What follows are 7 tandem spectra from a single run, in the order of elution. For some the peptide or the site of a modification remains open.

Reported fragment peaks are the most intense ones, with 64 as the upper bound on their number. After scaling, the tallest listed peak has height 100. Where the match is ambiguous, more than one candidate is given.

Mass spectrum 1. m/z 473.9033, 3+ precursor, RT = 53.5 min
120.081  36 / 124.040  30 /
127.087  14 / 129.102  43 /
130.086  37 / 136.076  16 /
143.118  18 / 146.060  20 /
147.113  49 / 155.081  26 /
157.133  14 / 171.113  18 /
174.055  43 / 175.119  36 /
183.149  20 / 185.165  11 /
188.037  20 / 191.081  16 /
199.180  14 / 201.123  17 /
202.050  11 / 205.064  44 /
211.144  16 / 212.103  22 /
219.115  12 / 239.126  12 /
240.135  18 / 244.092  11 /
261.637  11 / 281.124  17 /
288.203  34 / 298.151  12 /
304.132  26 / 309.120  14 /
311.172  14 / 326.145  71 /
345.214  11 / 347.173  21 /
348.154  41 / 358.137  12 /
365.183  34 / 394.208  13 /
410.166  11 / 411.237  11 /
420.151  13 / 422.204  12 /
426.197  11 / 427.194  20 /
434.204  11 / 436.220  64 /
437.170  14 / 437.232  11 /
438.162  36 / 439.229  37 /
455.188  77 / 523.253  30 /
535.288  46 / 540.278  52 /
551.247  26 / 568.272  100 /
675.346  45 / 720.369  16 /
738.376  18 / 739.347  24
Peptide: LPGGNEIGM(ox)VAW(diox)K [90%]
Matched intensity: 55%
Observed mass: 1418.688 Da
Order not shown by the fragments: L1-P2, G3-N5
Assigned peaks:
120.081  36 (none) / 124.040  30 (none) /
127.087  14 (none) / 129.102  43 (y1-H2O) /
130.086  37 (y1-NH3) / 136.076  16 (none) /
143.118  18 (none) / 146.060  20 (none) /
147.113  49 (y1) / 155.081  26 (none) /
157.133  14 (none) / 171.113  18 (none) /
174.055  43 (none) / 175.119  36 (none) /
183.149  20 (a2) / 185.165  11 (none) /
188.037  20 (none) / 191.081  16 (none) /
199.180  14 (none) / 201.123  17 (none) /
202.050  11 (none) / 205.064  44 (none) /
211.144  16 (b2) / 212.103  22 (int PGG) /
219.115  12 (none) / 239.126  12 (none) /
240.135  18 (none) / 244.092  11 (none) /
261.637  11 (none) / 281.124  17 (none) /
288.203  34 (none) / 298.151  12 (none) /
304.132  26 (int GM(ox)V) / 309.120  14 (none) /
311.172  14 (none) / 326.145  71 (int PGGN) /
345.214  11 (none) / 347.173  21 (y2-H2O) /
348.154  41 (y2-NH3) / 358.137  12 (int GGNE) /
365.183  34 (y2) / 394.208  13 (none) /
410.166  11 (none) / 411.237  11 (a5) /
420.151  13 (none) / 422.204  12 (b5-NH3) /
426.197  11 (none) / 427.194  20 (none) /
434.204  11 (none) / 436.220  64 (y3) /
437.170  14 (none) / 437.232  11 (none) /
438.162  36 (none) / 439.229  37 (b5) /
455.188  77 (int PGGNE) / 523.253  30 (none) /
535.288  46 (y4) / 540.278  52 (a6) /
551.247  26 (b6-NH3) / 568.272  100 (b6) /
675.346  45 (y6-CH4SO) / 720.369  16 (b8-H2O) /
738.376  18 (b8) / 739.347  24 (y6)

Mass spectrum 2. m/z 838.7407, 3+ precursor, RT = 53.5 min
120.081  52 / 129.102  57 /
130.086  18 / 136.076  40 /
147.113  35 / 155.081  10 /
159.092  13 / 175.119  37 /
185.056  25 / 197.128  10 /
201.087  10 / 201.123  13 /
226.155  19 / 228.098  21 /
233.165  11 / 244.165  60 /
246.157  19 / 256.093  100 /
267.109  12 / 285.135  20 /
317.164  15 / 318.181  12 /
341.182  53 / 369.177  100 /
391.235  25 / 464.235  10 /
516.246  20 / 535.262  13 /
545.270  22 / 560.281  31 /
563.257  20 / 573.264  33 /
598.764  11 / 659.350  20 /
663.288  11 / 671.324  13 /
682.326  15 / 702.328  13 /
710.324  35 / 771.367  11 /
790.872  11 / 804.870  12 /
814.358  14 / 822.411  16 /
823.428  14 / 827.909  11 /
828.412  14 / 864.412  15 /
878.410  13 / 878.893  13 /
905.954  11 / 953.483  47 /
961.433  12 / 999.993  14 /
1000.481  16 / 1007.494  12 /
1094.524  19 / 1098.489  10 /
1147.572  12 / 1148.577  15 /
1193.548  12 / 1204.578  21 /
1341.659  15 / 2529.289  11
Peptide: SN(-nh3)AIFGMGVLAEHGGHPAQEHFPK [70%]
Observed mass: 2513.200 Da
Assigned peaks:
120.081  52 (immonium F) / 129.102  57 (y1-H2O) /
130.086  18 (y1-NH3) / 136.076  40 (none) /
147.113  35 (y1) / 155.081  10 (none) /
159.092  13 (none) / 175.119  37 (none) /
185.056  25 (b2) / 197.128  10 (none) /
201.087  10 (int AE) / 201.123  13 (none) /
226.155  19 (y2-H2O) / 228.098  21 (a3) /
233.165  11 (none) / 244.165  60 (y2) /
246.157  19 (none) / 256.093  100 (b3) /
267.109  12 (int EH) / 285.135  20 (int HF) /
317.164  15 (none) / 318.181  12 (int IFG) /
341.182  53 (a4) / 369.177  100 (b4) /
391.235  25 (y3) / 464.235  10 (none) /
516.246  20 (b5) / 535.262  13 (none) /
545.270  22 (a6) / 560.281  31 (none) /
563.257  20 (int PAQEH) / 573.264  33 (b6) /
598.764  11 (none) / 659.350  20 (none) /
663.288  11 (none) / 671.324  13 (y12²⁺) /
682.326  15 (none) / 702.328  13 (none) /
710.324  35 (int PAQEHF) / 771.367  11 (y14²⁺) /
790.872  11 (none) / 804.870  12 (none) /
814.358  14 (none) / 822.411  16 (none) /
823.428  14 (none) / 827.909  11 (y15²⁺) /
828.412  14 (y15²⁺ M+1) / 864.412  15 (none) /
878.410  13 (none) / 878.893  13 (none) /
905.954  11 (y17²⁺) / 953.483  47 (y8) /
961.433  12 (none) / 999.993  14 (y19²⁺) /
1000.481  16 (none) / 1007.494  12 (none) /
1094.524  19 (none) / 1098.489  10 (none) /
1147.572  12 (y10) / 1148.577  15 (y10 M+1) /
1193.548  12 (none) / 1204.578  21 (y11) /
1341.659  15 (none) / 2529.289  11 (none)

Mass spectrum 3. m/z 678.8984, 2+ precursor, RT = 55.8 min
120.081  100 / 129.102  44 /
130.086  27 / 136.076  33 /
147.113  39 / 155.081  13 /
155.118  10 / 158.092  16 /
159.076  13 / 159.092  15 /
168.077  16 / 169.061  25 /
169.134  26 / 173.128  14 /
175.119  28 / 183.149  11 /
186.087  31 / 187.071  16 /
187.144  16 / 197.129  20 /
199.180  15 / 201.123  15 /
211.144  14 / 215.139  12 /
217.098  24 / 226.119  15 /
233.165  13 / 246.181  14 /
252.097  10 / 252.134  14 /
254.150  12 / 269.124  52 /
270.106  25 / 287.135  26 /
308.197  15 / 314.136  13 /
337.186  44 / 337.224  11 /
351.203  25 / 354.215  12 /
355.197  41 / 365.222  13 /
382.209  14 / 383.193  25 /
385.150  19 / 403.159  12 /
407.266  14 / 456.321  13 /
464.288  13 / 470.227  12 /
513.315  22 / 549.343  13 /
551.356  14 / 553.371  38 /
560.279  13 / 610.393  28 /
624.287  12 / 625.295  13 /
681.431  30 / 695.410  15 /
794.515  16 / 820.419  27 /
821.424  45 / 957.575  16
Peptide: unknown
Observed mass: 1355.782 Da

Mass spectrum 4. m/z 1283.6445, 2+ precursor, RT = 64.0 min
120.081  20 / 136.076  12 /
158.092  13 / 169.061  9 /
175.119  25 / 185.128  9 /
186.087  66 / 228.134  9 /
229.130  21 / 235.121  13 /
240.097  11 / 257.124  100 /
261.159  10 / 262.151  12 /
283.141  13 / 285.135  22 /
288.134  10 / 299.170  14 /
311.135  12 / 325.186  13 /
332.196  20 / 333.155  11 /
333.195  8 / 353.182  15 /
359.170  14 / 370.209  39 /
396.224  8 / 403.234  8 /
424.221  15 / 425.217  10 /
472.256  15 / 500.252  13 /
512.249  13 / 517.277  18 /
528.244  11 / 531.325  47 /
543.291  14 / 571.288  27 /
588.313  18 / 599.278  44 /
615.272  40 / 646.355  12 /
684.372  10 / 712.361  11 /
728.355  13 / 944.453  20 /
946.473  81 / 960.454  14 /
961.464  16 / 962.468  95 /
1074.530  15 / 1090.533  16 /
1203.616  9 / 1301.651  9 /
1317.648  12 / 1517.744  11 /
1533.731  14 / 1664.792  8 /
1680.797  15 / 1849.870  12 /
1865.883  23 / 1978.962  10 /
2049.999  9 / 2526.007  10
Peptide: NAALFALGQFSENLQPH(ox)ISSYSR [45%]; NAALFALGQFSENLQP(ox)HISSYSR [25%]
Observed mass: 2565.274 Da
Assigned peaks (top candidate):
120.081  20 (immonium F) / 136.076  12 (immonium Y) /
158.092  13 (a2) / 169.061  9 (b2-NH3) /
175.119  25 (y1) / 185.128  9 (int AL) /
186.087  66 (b2) / 228.134  9 (int NL) /
229.130  21 (a3) / 235.121  13 (none) /
240.097  11 (b3-NH3) / 257.124  100 (b3) /
261.159  10 (int LF) / 262.151  12 (y2) /
283.141  13 (none) / 285.135  22 (none) /
288.134  10 (none) / 299.170  14 (int LGQ) /
311.135  12 (none) / 325.186  13 (none) /
332.196  20 (int ALF) / 333.155  11 (int GQF) /
333.195  8 (none) / 353.182  15 (b4-NH3) /
359.170  14 (none) / 370.209  39 (b4) /
396.224  8 (none) / 403.234  8 (int AALF) /
424.221  15 (none) / 425.217  10 (y3) /
472.256  15 (none) / 500.252  13 (b5-NH3) /
512.249  13 (y4) / 517.277  18 (b5) /
528.244  11 (none) / 531.325  47 (none) /
543.291  14 (none) / 571.288  27 (b6-NH3) /
588.313  18 (b6) / 599.278  44 (y5) /
615.272  40 (none) / 646.355  12 (none) /
684.372  10 (b7-NH3) / 712.361  11 (y6) /
728.355  13 (none) / 944.453  20 (y8-H2O) /
946.473  81 (none) / 960.454  14 (none) /
961.464  16 (none) / 962.468  95 (y8) /
1074.530  15 (none) / 1090.533  16 (y9) /
1203.616  9 (y10) / 1301.651  9 (none) /
1317.648  12 (y11) / 1517.744  11 (none) /
1533.731  14 (y13) / 1664.792  8 (none) /
1680.797  15 (y14) / 1849.870  12 (none) /
1865.883  23 (y16) / 1978.962  10 (y17) /
2049.999  9 (y18) / 2526.007  10 (none)

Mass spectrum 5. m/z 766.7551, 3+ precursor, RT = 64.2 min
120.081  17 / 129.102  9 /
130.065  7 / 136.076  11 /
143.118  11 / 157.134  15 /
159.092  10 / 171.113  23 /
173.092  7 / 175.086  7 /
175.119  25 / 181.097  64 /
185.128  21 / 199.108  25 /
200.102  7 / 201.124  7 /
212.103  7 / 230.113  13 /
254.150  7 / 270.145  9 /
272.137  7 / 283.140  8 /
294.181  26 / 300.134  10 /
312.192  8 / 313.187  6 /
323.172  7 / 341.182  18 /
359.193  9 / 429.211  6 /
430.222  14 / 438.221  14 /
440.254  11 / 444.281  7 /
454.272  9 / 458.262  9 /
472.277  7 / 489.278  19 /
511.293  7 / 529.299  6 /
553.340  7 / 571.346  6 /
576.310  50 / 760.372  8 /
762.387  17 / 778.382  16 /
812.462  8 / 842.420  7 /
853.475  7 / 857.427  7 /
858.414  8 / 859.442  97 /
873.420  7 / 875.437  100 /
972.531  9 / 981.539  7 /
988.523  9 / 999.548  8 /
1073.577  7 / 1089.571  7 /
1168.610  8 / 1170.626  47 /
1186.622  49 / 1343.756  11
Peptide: IASSIVAQTAGIPTLPW(ox)SGSGLR [65%]; IASSIVAQTAGIPTLP(ox)WSGSGLR [10%]
Observed mass: 2297.243 Da
Assigned peaks (top candidate):
120.081  17 (none) / 129.102  9 (none) /
130.065  7 (none) / 136.076  11 (none) /
143.118  11 (int VA-CO) / 157.134  15 (a2) /
159.092  10 (immonium W) / 171.113  23 (int VA) /
173.092  7 (int TA) / 175.086  7 (none) /
175.119  25 (y1) / 181.097  64 (int PT-H2O) /
185.128  21 (b2) / 199.108  25 (int PT) /
200.102  7 (int AQ) / 201.124  7 (int SI) /
212.103  7 (int QT-H2O) / 230.113  13 (int QT) /
254.150  7 (b3-H2O) / 270.145  9 (none) /
272.137  7 (int PW(ox)-CO) / 283.140  8 (none) /
294.181  26 (int IPT-H2O) / 300.134  10 (int PW(ox)) /
312.192  8 (int IPT) / 313.187  6 (none) /
323.172  7 (none) / 341.182  18 (b4-H2O) /
359.193  9 (b4) / 429.211  6 (none) /
430.222  14 (none) / 438.221  14 (y8²⁺) /
440.254  11 (none) / 444.281  7 (a5) /
454.272  9 (none) / 458.262  9 (none) /
472.277  7 (b5) / 489.278  19 (y5) /
511.293  7 (none) / 529.299  6 (none) /
553.340  7 (b6-H2O) / 571.346  6 (b6) /
576.310  50 (y6) / 760.372  8 (y7-H2O) /
762.387  17 (none) / 778.382  16 (y7) /
812.462  8 (none) / 842.420  7 (none) /
853.475  7 (b9-H2O) / 857.427  7 (y8-H2O) /
858.414  8 (y8-NH3) / 859.442  97 (none) /
873.420  7 (none) / 875.437  100 (y8) /
972.531  9 (none) / 981.539  7 (b11-H2O) /
988.523  9 (y9) / 999.548  8 (b11) /
1073.577  7 (none) / 1089.571  7 (y10) /
1168.610  8 (y11-H2O) / 1170.626  47 (none) /
1186.622  49 (y11) / 1343.756  11 (none)

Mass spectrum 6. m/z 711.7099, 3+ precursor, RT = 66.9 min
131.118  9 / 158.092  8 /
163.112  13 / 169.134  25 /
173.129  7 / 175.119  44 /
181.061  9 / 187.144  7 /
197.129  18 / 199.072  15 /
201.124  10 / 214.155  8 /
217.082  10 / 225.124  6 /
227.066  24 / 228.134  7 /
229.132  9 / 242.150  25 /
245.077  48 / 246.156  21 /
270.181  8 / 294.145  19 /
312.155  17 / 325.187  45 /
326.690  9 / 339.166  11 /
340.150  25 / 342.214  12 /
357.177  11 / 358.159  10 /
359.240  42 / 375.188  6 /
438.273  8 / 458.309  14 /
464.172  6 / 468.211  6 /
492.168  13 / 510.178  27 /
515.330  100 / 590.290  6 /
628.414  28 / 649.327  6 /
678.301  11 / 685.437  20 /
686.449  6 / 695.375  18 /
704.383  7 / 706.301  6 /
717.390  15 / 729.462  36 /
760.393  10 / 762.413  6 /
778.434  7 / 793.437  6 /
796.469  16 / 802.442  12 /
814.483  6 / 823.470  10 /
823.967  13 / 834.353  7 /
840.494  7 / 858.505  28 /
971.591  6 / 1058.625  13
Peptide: no reliable match
Observed mass: 2132.108 Da

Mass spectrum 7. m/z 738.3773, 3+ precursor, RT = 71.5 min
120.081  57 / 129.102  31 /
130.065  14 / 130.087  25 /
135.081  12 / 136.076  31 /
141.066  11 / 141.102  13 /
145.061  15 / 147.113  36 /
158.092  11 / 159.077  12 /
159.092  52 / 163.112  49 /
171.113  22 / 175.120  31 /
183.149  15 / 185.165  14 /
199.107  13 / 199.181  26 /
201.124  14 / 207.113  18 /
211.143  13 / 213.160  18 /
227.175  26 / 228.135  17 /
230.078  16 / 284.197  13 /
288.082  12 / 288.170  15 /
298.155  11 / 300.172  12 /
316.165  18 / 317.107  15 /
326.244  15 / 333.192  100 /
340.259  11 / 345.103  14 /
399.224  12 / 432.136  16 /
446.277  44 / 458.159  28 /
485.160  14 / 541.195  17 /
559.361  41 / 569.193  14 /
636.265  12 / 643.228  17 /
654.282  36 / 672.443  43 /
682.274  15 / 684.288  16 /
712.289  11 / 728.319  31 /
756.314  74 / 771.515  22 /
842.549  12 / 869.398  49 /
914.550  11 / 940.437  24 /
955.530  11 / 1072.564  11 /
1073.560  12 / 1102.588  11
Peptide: FSPTGEILASGGDDAVILLWK + an aluminium ion in place of three protons (+23.958 Da) (site open) [90%]
Observed mass: 2212.110 Da
Assigned peaks:
120.081  57 (immonium F) / 129.102  31 (y1-H2O) /
130.065  14 (none) / 130.087  25 (y1-NH3) /
135.081  12 (none) / 136.076  31 (none) /
141.066  11 (int TG-H2O) / 141.102  13 (none) /
145.061  15 (int SG) / 147.113  36 (y1) /
158.092  11 (none) / 159.077  12 (int TG) /
159.092  52 (immonium W) / 163.112  49 (none) /
171.113  22 (int AV) / 175.120  31 (none) /
183.149  15 (none) / 185.165  14 (int VI-CO) /
199.107  13 (int PT) / 199.181  26 (int IL-CO) /
201.124  14 (none) / 207.113  18 (a2) /
211.143  13 (none) / 213.160  18 (int VI) /
227.175  26 (int IL) / 228.135  17 (none) /
230.078  16 (int GGD) / 284.197  13 (int AVI) /
288.082  12 (int GDD) / 288.170  15 (none) /
298.155  11 (none) / 300.172  12 (int LW) /
316.165  18 (y2-NH3) / 317.107  15 (int SGGD) /
326.244  15 (int VIL) / 333.192  100 (y2) /
340.259  11 (int ILL) / 345.103  14 (int GGDD) /
399.224  12 (int DAVI) / 432.136  16 (none) /
446.277  44 (y3) / 458.159  28 (none) /
485.160  14 (none) / 541.195  17 (none) /
559.361  41 (y4) / 569.193  14 (none) /
636.265  12 (none) / 643.228  17 (b6) /
654.282  36 (none) / 672.443  43 (y5) /
682.274  15 (none) / 684.288  16 (none) /
712.289  11 (none) / 728.319  31 (a7) /
756.314  74 (b7) / 771.515  22 (y6) /
842.549  12 (y7) / 869.398  49 (b8) /
914.550  11 (none) / 940.437  24 (b9) /
955.530  11 (none) / 1072.564  11 (none) /
1073.560  12 (none) / 1102.588  11 (none)

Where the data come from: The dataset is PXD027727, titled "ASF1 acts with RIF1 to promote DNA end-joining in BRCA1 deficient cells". This one is from Homo sapiens. Tandem affinity purification-mass spectrometry was used to find proteins bound to RIF1, a DNA end-joining factor acting downstream of 53BP1. SFB-tagged endogenous RIF1 (CRISPR knock-in) was purified from soluble and chromatin fractions of 293T cells. Reverse purifications used overexpressed SFB-tagged ASF1A or ASF1B. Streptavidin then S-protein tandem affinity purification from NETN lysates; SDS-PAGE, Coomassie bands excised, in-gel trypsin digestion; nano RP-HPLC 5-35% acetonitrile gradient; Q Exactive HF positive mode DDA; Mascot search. The sample: strain: HEK293T; material: cells; genotype: overexpression of SFB-tagged ASF1B; treatment: bait: SFB-ASF1B; extract: tandem affinity purification. Proteolysis was carried out with trypsin. These are HCD spectra acquired on Q Exactive HF.